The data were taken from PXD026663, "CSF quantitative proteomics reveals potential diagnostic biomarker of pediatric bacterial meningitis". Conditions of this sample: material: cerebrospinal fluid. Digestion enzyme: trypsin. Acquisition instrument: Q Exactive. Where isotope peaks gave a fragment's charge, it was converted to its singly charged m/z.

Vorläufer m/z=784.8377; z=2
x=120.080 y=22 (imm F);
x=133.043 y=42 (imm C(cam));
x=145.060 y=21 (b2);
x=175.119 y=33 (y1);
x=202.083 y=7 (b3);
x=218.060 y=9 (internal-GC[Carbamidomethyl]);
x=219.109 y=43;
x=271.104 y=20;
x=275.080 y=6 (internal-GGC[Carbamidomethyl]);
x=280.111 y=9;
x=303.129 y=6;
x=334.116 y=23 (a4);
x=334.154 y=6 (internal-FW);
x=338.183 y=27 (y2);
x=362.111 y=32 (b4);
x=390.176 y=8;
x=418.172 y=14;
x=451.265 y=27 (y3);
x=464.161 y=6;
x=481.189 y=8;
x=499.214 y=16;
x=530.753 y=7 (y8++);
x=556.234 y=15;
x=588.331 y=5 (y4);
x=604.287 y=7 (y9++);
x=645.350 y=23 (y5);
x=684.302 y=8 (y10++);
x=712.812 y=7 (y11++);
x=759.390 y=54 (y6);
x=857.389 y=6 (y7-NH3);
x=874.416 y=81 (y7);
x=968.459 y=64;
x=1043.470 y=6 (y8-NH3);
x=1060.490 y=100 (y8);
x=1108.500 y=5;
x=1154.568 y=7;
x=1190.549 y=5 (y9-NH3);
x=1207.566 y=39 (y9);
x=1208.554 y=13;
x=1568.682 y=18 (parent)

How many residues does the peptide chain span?
A total of 13 residues.

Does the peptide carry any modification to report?
Yes. Modification(s): carbamidomethylation on C4.

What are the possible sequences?
SGGC[Carbamidomethyl]FWDNGHLYR
ID confidence: 99%

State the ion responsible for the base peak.
The peak at m/z 1060.490 belongs to y8, i.e. the last 8 residues (WDNGHLYR), charge 1+.

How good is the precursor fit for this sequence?
Theoretical m/z 784.8386; mass error -1.1 ppm.

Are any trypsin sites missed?
No site was missed.